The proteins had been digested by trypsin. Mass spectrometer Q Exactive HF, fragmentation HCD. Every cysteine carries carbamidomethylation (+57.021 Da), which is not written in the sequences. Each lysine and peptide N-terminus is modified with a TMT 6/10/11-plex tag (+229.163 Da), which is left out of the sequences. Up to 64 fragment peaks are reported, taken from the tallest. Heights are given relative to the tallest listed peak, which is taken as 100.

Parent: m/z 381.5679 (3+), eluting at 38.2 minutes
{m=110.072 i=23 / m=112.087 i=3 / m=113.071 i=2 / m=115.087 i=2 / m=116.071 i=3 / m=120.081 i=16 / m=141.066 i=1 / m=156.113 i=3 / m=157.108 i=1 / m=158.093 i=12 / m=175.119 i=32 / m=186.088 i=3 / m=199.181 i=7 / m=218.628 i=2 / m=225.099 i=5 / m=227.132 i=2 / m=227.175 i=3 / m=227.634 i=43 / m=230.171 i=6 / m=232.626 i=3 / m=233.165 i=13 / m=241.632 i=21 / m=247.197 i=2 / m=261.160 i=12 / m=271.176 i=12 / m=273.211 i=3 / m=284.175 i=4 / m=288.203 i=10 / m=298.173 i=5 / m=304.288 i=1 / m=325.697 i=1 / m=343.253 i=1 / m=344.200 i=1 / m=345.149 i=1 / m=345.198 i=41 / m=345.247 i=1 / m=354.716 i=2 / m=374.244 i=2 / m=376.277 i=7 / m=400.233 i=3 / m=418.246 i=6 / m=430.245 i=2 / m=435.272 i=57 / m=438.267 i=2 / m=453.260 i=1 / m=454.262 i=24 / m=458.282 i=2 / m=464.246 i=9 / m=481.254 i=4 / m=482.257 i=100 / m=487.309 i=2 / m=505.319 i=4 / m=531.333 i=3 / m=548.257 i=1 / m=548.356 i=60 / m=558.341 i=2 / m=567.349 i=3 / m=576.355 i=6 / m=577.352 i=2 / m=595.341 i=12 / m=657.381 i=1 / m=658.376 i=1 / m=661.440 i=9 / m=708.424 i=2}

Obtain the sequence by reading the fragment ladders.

Precursor (3+) at m/z 381.5679: neutral mass 1141.682 Da.

y series, C-terminal residue first, counted from water plus a proton (19.018):
y1 175.119: +156.101 = R
y2 288.203: +113.084 = L/I
y3 435.272: +147.069 = F
y4 548.356: +113.084 = L/I
y5 661.440: +113.084 = L/I
Final y -> MH+: 481.25 = a gap that may be D + H, after taking off the terminal +229.16 (this step gives no order)

Reading from the N-terminal end, the b series starts at a proton (1.007):
b1 345.198: +344.191 = D with the terminal +229.16
b2 482.257: +137.059 = H
b3 595.341: +113.084 = L/I
b4 708.424: +113.083 = L/I
Subtract the last b ion from the whole peptide (MH+, less water): 416.25 = a stretch of undetermined residues

DHLLFLR is the matched peptide, and its calculated mass is 1141.681 Da. The masses do not tell L from I, so that choice is not read from the ladders.

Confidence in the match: 0.99
Ion assignments:
imm. H	110.07
imm. R-NH3	112.09
imm. F	120.08
y1-H2O	157.11
y1-NH3	158.09
y1	175.12
internal LL-CO	199.18
internal LL	227.18
whole tag	230.17
b2-H2O^2+	232.63
internal LF-CO	233.17
b2^2+	241.63
internal LF	261.16
y2-NH3	271.18
y2	288.20
b3^2+	298.17
b1	345.20
b4^2+	354.72
internal LLF	374.24
y3-NH3	418.25
y3	435.27
a2	454.26
b2-H2O	464.25
b2	482.26
y4-NH3	531.33
y4	548.36
a3	567.35
b3	595.34
y5	661.44
b4	708.42